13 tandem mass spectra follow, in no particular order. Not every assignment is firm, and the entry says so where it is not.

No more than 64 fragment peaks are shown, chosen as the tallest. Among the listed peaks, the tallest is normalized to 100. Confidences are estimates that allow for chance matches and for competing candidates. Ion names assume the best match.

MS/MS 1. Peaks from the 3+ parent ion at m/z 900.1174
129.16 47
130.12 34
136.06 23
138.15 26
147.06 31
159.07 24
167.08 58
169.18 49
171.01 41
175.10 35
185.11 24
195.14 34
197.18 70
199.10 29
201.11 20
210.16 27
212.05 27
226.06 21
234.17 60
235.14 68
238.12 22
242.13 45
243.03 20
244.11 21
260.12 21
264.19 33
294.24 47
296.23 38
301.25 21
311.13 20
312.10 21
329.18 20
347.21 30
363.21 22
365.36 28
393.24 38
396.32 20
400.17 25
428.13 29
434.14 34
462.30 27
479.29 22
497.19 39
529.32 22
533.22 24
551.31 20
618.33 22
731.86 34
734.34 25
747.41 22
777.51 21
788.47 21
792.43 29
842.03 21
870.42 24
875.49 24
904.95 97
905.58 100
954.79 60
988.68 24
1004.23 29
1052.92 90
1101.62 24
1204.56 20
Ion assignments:
* 147.06 = y1 +K
* 234.17 = y2 +S
* 347.21 = y3 +L
* 734.34 = y6 +EEE
* 777.51 = y13²⁺
* 904.95 = y16²⁺ +PSA
* 954.79 = y17²⁺ +V
* 1004.23 = y18²⁺ +V
* 1052.92 = y19²⁺ +P
* 260.12 = b3 +TSA
* 129.16 = y1-H2O
* 329.18 = y3-H2O
* 171.01 = b2-H2O
* 242.13 = b3-H2O
* 400.17 = b5-H3PO4
* 497.19 = b6-H3PO4
* 792.43 = b9-H3PO4
Interpretation: TSAAS[Phospho]PPVVPSAEQPRPIVEEELSK (confidence 80%) / TS[Phospho]AASPPVVPSAEQPRPIVEEELSK (confidence 5%)
Protein match: Protein phosphatase inhibitor 2 (Ppp1r2, Q9DCL8)
Protein's organism: Mus musculus

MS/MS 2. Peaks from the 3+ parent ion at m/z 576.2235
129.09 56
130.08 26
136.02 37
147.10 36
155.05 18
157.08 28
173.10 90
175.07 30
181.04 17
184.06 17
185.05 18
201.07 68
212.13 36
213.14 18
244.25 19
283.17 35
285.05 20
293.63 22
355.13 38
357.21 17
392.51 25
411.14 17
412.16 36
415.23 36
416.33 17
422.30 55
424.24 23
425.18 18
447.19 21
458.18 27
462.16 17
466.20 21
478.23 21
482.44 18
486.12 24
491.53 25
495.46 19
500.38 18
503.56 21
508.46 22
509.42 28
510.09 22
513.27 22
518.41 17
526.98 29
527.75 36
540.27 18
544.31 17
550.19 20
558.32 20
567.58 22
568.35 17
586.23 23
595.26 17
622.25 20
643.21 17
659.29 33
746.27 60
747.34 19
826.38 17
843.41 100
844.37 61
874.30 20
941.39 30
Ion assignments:
* 175.07 = y1 +R
* 513.27 = y4 +GNS[Phospho]
* 941.39 = y8
* 201.07 = b2 +AE
* 586.23 = b6
* 157.08 = y1-H2O
* 244.25 = y2-H3PO4
* 415.23 = y4-H3PO4
* 544.31 = y5-H3PO4
* 659.29 = y6-H3PO4
* 746.27 = y7-H3PO4
* 826.38 = y7-H2O
* 422.30 = y8-H3PO4²⁺
* 357.21 = b4-H2O
* 173.10 = a2
* 747.34 = y7-H3PO4 isotope
Interpretation: AESSPNAEPSDEGNS[Phospho]R (confidence 99%)
Modified residues: phosphorylation on S15
Calculated monoisotopic mass: 1725.6479 Da
Mass error: +0.4 ppm
Protein match: SPARC-like protein 1 (Sparcl1, P70663)
Protein's organism: Mus musculus

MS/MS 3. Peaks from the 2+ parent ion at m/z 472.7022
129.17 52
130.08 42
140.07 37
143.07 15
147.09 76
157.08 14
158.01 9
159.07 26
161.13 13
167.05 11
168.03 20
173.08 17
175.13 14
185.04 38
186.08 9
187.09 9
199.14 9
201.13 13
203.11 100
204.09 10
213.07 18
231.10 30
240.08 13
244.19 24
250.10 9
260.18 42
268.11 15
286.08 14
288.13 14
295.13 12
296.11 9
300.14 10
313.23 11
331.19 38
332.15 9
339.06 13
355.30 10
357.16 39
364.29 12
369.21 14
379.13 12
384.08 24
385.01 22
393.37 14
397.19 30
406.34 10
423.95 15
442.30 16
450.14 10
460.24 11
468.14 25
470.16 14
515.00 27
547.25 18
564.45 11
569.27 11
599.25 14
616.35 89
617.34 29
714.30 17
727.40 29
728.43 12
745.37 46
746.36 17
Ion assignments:
* 147.09 = y1 +K
* 260.18 = y2 +L
* 331.19 = y3 +A
* 460.24 = y4 +E
* 547.25 = y5 +S
* 714.30 = y6 +S[Phospho]
* 231.10 = b2 +TE
* 129.17 = y1-H2O
* 313.23 = y3-H2O
* 616.35 = y6-H3PO4
* 745.37 = y7-H3PO4
* 213.07 = b2-H2O
* 300.14 = b3-H3PO4
* 203.11 = a2
* 617.34 = y6-H3PO4 isotope
* 746.36 = y7-H3PO4 isotope
Interpretation: TES[Phospho]SEALK (confidence 95%)
Modified residues: phosphorylation on S3
Calculated monoisotopic mass: 943.3900 Da
Mass error: -0.1 ppm
Protein match: Microtubule-associated protein 1A (Map1a, Q9QYR6)
Protein's organism: Mus musculus

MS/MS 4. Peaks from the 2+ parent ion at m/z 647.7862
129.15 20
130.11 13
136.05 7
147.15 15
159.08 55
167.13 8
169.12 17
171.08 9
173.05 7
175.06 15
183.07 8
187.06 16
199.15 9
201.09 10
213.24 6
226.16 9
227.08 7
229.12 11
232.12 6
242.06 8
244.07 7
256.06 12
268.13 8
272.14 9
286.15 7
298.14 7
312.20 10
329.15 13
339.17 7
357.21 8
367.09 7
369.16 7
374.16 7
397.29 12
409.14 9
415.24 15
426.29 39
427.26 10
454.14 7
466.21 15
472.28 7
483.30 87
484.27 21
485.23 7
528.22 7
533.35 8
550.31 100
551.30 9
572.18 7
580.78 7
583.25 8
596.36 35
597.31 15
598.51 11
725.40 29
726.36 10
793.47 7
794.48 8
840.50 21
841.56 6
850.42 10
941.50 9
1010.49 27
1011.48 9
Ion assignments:
* 175.06 = y1 +R
* 232.12 = y2 +G
* 329.15 = y3 +P
* 426.29 = y4 +P
* 483.30 = y5 +G
* 596.36 = y6 +L
* 725.40 = y7 +E
* 840.50 = y8 +D
* 941.50 = y9 +T
* 187.06 = b2 +SV
* 312.20 = y3-NH3
* 409.14 = y4-NH3
* 466.21 = y5-NH3
* 1010.49 = y10-H3PO4
* 169.12 = b2-H2O
* 256.06 = b3-H3PO4
* 357.21 = b4-H3PO4
* 472.28 = b5-H3PO4
* 159.08 = a2
* 427.26 = y4 isotope
* 484.27 = y5 isotope
* 597.31 = y6 isotope
* 726.36 = y7 isotope
* 841.56 = y8 isotope
* 1011.48 = y10-H3PO4 isotope
Interpretation: SVS[Phospho]TDELGPPGR (confidence 90%) / S[Phospho]VSTDELGPPGR (confidence 5%)
Modified residues: phosphorylation on S3
Calculated monoisotopic mass: 1293.5602 Da
Mass error: -1.8 ppm
Protein match: Phospholipid phosphatase-related protein type 3 (Plppr3, Q7TPB0)
Protein's organism: Mus musculus

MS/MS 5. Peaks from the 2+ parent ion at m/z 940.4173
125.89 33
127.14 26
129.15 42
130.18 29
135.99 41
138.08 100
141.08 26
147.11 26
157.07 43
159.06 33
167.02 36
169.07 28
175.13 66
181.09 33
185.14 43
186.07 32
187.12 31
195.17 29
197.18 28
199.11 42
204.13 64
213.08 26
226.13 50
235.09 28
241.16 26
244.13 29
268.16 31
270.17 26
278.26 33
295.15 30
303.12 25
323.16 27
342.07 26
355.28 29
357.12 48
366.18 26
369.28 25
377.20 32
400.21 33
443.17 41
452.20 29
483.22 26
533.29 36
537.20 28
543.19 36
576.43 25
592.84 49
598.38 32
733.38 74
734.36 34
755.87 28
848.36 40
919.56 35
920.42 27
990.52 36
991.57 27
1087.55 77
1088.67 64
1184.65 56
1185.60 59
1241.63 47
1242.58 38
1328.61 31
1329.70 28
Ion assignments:
* 175.13 = y1 +R
* 377.20 = y3 +AM
* 533.29 = y5 +GV
* 733.38 = y7 +TV
* 848.36 = y8 +D
* 919.56 = y9 +A
* 990.52 = y10 +A
* 1087.55 = y11 +P
* 1184.65 = y12 +P
* 592.84 = y12²⁺
* 1241.63 = y13 +G
* 1328.61 = y14 +S
* 159.06 = b2 +AS
* 157.07 = y1-H2O
* 141.08 = b2-H2O
* 357.12 = b4-H3PO4
* 598.38 = b7-H3PO4
* 734.36 = y7 isotope
* 991.57 = y10 isotope
* 1088.67 = y11 isotope
* 1242.58 = y13 isotope
* 1329.70 = y14 isotope
Interpretation: ASDT[Phospho]PSGPPAADTVGVAMR (confidence 85%) / AS[Phospho]DTPSGPPAADTVGVAMR (confidence 10%)
Modified residues: phosphorylation on T4
Calculated monoisotopic mass: 1878.8183 Da
Mass error: +0.9 ppm
Protein match: RNA polymerase II-associated protein 1 (Rpap1, Q80TE0)
Protein's organism: Mus musculus

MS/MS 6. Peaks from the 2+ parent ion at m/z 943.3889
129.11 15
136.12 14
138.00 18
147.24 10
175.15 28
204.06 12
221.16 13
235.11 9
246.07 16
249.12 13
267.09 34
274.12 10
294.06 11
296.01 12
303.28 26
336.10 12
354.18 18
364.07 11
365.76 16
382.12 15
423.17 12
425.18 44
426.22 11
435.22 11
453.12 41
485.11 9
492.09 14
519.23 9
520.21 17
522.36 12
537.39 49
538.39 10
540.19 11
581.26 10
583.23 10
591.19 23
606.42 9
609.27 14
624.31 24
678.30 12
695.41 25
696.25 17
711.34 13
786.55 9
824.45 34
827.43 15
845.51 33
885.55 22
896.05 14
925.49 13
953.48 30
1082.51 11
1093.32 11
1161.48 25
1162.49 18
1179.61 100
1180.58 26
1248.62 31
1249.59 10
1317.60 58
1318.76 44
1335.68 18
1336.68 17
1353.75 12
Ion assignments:
* 175.15 = y1 +R
* 303.28 = y2 +Q
* 537.39 = y4 +PH
* 624.31 = y5 +S
* 695.41 = y6 +A
* 824.45 = y7 +E
* 953.48 = y8 +E
* 1082.51 = y9 +E
* 1179.61 = y10 +P
* 453.12 = b4
* 540.19 = b5 +S
* 519.23 = y4-H2O
* 1248.62 = y11-H3PO4
* 1335.68 = y12-H3PO4
* 435.22 = b4-H2O
* 522.36 = b5-H2O
* 609.27 = b6-H3PO4
* 425.18 = a4
* 538.39 = y4 isotope
* 1180.58 = y10 isotope
* 1249.59 = y11-H3PO4 isotope
* 1336.68 = y12-H3PO4 isotope
Interpretation: VSEHSS[Phospho]PEEEASPHQR (confidence 95%)
Modified residues: phosphorylation on S6
Calculated monoisotopic mass: 1884.7639 Da
Mass error: -0.4 ppm
Protein match: Protein phosphatase 1 regulatory subunit 1B (Ppp1r1b, Q60829)
Protein's organism: Mus musculus

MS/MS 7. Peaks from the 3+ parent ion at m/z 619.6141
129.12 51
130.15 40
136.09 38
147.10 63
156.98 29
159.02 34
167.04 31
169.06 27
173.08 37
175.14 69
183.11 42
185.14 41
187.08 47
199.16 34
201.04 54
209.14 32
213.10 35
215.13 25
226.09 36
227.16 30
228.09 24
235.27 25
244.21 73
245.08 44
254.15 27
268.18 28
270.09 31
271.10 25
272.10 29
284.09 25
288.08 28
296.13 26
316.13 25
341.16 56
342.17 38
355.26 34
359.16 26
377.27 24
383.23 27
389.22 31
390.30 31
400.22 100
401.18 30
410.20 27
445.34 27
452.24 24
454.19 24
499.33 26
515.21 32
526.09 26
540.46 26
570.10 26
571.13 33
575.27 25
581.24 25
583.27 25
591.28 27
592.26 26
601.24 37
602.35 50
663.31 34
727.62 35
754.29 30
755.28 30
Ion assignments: nothing assigned
Interpretation: unknown

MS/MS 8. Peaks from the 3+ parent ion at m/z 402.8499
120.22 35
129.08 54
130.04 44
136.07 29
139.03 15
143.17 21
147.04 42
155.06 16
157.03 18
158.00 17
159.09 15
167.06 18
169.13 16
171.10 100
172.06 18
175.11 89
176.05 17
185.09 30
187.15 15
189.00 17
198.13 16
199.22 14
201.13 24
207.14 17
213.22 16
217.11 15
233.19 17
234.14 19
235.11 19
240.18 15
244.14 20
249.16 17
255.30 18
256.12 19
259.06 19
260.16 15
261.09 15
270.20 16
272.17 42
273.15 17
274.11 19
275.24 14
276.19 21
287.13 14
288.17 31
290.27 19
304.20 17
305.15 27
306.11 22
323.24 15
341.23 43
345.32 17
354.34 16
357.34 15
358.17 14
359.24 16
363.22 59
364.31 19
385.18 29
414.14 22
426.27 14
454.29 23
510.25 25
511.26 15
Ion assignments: nothing assigned
Interpretation: not identified

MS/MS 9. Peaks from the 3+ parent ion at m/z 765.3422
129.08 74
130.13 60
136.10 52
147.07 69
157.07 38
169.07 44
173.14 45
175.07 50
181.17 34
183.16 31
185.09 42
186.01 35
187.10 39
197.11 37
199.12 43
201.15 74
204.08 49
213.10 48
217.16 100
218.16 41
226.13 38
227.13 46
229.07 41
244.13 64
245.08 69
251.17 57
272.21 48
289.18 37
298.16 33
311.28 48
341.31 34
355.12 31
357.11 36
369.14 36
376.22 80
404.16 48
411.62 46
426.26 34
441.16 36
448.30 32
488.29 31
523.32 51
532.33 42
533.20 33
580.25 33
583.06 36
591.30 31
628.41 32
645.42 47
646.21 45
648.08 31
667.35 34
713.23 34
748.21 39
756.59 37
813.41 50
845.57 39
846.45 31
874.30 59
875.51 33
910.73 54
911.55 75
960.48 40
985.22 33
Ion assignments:
* 147.07 = y1 +K
* 289.18 = y3 +AA
* 404.16 = y4 +D
* 532.33 = y5 +Q
* 645.42 = y6 +L
* 845.57 = y8 +SL
* 960.48 = y9 +D
* 911.55 = y17²⁺
* 229.07 = b2 +MP
* 376.22 = b3 +F
* 201.15 = a2
Interpretation: MPFPVNHGAS[Phospho]SEDSLLQDAAK (confidence 75%) / MPFPVNHGASS[Phospho]EDSLLQDAAK (confidence 20%)
Protein match: Ubiquitin carboxyl-terminal hydrolase isozyme L1 (Uchl1, Q9R0P9)
Protein's organism: Mus musculus

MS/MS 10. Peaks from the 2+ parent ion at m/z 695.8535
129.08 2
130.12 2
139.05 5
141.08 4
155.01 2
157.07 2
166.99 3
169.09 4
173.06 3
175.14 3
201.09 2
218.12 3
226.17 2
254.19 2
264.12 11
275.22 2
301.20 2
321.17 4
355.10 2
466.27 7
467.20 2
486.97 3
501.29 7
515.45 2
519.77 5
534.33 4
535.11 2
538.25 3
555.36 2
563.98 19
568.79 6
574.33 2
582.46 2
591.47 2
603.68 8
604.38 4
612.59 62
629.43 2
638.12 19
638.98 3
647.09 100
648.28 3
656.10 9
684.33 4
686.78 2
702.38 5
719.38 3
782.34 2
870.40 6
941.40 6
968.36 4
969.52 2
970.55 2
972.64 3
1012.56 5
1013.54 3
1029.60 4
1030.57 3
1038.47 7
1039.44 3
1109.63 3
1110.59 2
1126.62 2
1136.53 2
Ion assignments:
* 175.14 = y1 +R
* 466.27 = y4 +PPP
* 719.38 = y6 +PR
* 972.64 = y9 +PGV
* 486.97 = y9²⁺
* 1029.60 = y10 +G
* 515.45 = y10²⁺
* 563.98 = y11²⁺ +P
* 612.59 = y12²⁺ +P
* 604.38 = y5-H2O
* 702.38 = y6-NH3
* 1012.56 = y10-NH3
* 1109.63 = y11-NH3
* 166.99 = b2-H3PO4
* 264.12 = b3-H3PO4
* 321.17 = b4-H3PO4
* 574.33 = b7-H3PO4
* 647.09 = precursor-H3PO4²⁺
* 467.20 = y4 isotope
* 1013.54 = y10-NH3 isotope
* 1030.57 = y10 isotope
* 1110.59 = y11-NH3 isotope
Interpretation: S[Phospho]PPGPGVPRPPPR (confidence 99%)
Modified residues: phosphorylation on S1
Calculated monoisotopic mass: 1389.6918 Da
Mass error: +0.4 ppm
Protein match: Transmembrane protein 163 (Tmem163, Q8C996)
Protein's organism: Mus musculus

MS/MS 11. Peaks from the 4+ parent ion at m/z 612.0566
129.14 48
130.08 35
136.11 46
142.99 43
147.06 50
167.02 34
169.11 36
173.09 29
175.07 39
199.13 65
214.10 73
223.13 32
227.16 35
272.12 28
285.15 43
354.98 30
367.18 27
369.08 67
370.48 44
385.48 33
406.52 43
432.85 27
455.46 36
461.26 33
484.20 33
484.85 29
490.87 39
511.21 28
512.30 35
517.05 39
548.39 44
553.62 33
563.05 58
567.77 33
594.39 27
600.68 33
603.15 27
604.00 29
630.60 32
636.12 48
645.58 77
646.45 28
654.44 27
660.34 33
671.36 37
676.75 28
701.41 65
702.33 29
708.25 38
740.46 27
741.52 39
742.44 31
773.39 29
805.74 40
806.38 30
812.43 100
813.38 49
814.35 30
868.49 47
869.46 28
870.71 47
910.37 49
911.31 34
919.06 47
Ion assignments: nothing assigned
Interpretation: no confident match

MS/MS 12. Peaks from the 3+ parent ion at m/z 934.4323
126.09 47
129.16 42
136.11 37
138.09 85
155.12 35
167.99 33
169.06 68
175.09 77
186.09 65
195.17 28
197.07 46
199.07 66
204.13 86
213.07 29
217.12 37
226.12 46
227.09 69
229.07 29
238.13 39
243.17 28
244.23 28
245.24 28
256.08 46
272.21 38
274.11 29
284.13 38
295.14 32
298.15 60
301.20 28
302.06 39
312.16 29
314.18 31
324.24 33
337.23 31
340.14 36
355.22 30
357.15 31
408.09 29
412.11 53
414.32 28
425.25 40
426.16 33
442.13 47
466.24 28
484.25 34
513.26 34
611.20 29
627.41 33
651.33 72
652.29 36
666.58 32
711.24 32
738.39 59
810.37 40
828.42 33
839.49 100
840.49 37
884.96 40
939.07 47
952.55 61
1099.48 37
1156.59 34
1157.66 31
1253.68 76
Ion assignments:
* 175.09 = y1 +R
* 312.16 = y2 +H
* 425.25 = y3 +L
* 213.07 = y3²⁺
* 651.33 = y5 +PE
* 738.39 = y6 +S
* 839.49 = y7 +T
* 952.55 = y8 +L
* 1099.48 = y9 +F
* 1156.59 = y10 +G
* 1253.68 = y11 +P
* 939.07 = y17²⁺
* 197.07 = b2 +VP
* 828.42 = b9
* 810.37 = b9-H2O
* 611.20 = b13-H2O²⁺
* 169.06 = a2
* 652.29 = y5 isotope
* 840.49 = y7 isotope
* 1157.66 = y10 isotope
Interpretation: VPAEGSEGTPEGQAGT[Phospho]PGFLTSPELHR (confidence 75%) / VPAEGS[Phospho]EGTPEGQAGTPGFLTSPELHR (confidence 10%) / VPAEGSEGT[Phospho]PEGQAGTPGFLTSPELHR (confidence 10%)
Protein match: Ectopic P granules protein 5 homolog (Epg5, Q80TA9)
Protein's organism: Mus musculus

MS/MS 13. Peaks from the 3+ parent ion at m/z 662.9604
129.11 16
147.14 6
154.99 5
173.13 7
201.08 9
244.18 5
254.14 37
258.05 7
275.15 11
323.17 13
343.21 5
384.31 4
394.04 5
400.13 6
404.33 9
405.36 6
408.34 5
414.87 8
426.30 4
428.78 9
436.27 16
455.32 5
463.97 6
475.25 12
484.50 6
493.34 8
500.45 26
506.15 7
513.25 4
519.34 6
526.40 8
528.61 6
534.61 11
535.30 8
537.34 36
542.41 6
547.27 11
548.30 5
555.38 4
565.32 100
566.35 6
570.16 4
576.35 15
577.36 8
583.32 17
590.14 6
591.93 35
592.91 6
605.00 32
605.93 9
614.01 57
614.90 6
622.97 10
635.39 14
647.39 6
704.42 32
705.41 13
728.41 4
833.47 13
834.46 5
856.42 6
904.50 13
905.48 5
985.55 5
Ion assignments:
* 147.14 = y1 +K
* 275.15 = y3 +GA
* 404.33 = y4 +E
* 475.25 = y5 +A
* 576.35 = y6 +T
* 647.39 = y7 +A
* 704.42 = y8 +G
* 833.47 = y9 +E
* 904.50 = y10 +A
* 129.11 = y1-H2O
* 201.08 = y2-NH3
* 455.32 = b4-H3PO4
* 535.30 = b4-H2O
* 728.41 = b7-H3PO4
* 856.42 = b9-H3PO4
* 985.55 = b10-H3PO4
* 493.34 = b10-H3PO4²⁺
* 428.78 = b9-H3PO4²⁺ or b12³⁺
* 705.41 = y8 isotope
* 834.46 = y9 isotope
* 905.48 = y10 isotope
Interpretation: S[Phospho]KKESGEGAEAEGATAEGAK (confidence 85%) / SKKES[Phospho]GEGAEAEGATAEGAK (confidence 10%)
Modified residues: phosphorylation on S1
Calculated monoisotopic mass: 1985.8579 Da
Mass error: +0.7 ppm
Protein match: Myristoylated alanine-rich C-kinase substrate (Marcks, P26645)
Protein's organism: Mus musculus

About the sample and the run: Sampled organism(s): Mus musculus. The peptides were measured on Orbitrap Fusion Lumos. Fragment m/z values are accurate only to about 0.5.